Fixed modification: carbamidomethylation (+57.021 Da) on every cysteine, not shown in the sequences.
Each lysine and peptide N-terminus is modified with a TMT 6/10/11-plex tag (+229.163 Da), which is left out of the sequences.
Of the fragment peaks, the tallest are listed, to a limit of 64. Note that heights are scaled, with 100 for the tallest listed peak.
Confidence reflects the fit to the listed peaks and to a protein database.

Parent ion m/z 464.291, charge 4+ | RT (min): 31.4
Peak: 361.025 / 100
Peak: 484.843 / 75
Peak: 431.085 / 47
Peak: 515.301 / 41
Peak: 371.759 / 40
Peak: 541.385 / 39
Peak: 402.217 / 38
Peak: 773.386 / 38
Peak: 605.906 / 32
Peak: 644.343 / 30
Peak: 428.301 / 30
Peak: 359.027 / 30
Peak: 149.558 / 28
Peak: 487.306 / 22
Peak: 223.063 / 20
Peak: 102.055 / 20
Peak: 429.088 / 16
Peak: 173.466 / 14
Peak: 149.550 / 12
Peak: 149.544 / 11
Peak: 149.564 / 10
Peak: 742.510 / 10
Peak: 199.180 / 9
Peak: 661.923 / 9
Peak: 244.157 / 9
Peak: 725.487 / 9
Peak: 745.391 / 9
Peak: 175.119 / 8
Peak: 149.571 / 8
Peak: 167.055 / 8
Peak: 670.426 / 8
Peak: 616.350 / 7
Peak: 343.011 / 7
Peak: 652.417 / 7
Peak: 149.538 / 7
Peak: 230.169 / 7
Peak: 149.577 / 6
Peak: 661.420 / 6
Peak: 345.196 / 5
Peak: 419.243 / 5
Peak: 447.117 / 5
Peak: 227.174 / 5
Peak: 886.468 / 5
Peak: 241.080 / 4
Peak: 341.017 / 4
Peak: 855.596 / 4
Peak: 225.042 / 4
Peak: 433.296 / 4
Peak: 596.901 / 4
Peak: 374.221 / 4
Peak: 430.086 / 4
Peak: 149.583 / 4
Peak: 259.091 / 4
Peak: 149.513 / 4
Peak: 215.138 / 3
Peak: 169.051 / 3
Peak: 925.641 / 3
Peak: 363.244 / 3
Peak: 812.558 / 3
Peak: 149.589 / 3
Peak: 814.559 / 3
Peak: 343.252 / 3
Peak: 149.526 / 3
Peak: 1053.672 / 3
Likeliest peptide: DGIEEILLPLKR, near certain
Modifications: only the fixed ones; Theoretical neutral mass: 1853.1392 Da; Order taken from the database: P9-K11
Assigned peaks: 102.06 imm. E | 175.12 y1 | 199.18 int(IL-CO) | 227.17 int(IL) | 230.17 intact tag | 241.08 int(EE-H2O) | 259.09 int(EE) | 345.20 b1 | 363.24 y4-NH3(2+) | 371.76 y4(2+) | 374.22 a2 | 402.22 b2 | 428.30 y5(2+) | 484.84 y6(2+) | 487.31 a3 | 515.30 b3 | 541.39 y7(2+) | 596.90 y8-H2O(2+) | 605.91 y8(2+) | 616.35 a4 | 644.34 b4 | 661.42 y9-H2O(2+) | 661.92 y9-H2O(2+) isotope | 670.43 y9(2+) | 725.49 y4-NH3 | 742.51 y4 | 745.39 a5 | 773.39 b5 | 855.60 y5 | 886.47 b6

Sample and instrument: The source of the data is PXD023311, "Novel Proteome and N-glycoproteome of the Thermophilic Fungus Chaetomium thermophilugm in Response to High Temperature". The sample derives from Thermochaetoides thermophila. Experimental condition: strain: CGMCC 3.17990; material: mycelium; medium: CCM medium; time: 3 days growth; temperature: 30, 50 and 55 °C mixed in one TMT set; fraction: 11. Protease used: trypsin. Recorded with HCD fragmentation (instrument: Q Exactive Plus).